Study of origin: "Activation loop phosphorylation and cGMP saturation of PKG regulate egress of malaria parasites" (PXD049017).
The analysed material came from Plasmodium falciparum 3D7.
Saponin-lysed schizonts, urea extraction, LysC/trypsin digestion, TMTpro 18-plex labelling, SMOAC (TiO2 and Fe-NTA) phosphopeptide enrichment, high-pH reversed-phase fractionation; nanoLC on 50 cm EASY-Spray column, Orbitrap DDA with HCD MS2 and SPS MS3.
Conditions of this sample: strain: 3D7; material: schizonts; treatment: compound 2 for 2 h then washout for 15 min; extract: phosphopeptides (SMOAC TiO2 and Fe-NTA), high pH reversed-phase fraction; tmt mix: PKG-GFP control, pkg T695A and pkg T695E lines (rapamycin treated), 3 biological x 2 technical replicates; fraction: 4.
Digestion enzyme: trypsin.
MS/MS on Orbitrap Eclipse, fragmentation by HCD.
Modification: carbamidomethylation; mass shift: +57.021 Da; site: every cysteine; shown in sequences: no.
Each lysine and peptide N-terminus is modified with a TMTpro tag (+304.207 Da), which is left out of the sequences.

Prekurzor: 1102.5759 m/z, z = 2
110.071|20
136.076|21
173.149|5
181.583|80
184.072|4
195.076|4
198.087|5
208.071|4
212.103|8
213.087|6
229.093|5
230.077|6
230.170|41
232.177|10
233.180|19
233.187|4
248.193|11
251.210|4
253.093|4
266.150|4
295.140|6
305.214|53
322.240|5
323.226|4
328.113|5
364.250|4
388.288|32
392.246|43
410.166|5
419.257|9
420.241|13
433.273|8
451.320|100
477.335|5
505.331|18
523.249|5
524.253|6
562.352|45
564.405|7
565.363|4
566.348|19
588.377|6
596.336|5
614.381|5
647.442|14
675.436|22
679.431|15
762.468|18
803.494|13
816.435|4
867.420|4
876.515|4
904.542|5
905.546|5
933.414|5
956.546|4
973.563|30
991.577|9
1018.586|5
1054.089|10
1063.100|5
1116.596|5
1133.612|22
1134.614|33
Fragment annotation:
mz,ion
451.320,y1
566.348,y2
679.431,y3
392.246,b1
505.331,b2
562.352,b3
675.436,b4
803.494,b5
904.542,b6
1018.586,b7
1133.612,b8
762.468,y4-H3PO4
876.515,y5-H3PO4
973.563,y6-H3PO4
364.250,a1
477.335,a2
647.442,a4
212.103,internal-PN
213.087,internal-DP
230.077,internal-ND
305.214,intact tag
905.546,b6 13C
Hits:
- SLGIQTNDPNT(+79.97)LDK, probability 99%
Mods: phosphorylation on T11
Intensity explained: 51%
Bonds covered: 11 of 13
Protein match: Tyrosine kinase-like protein, putative (PF3D7_0623800, C6KT74)
Residues: 1472-1485
Order taken from the database: P9-T11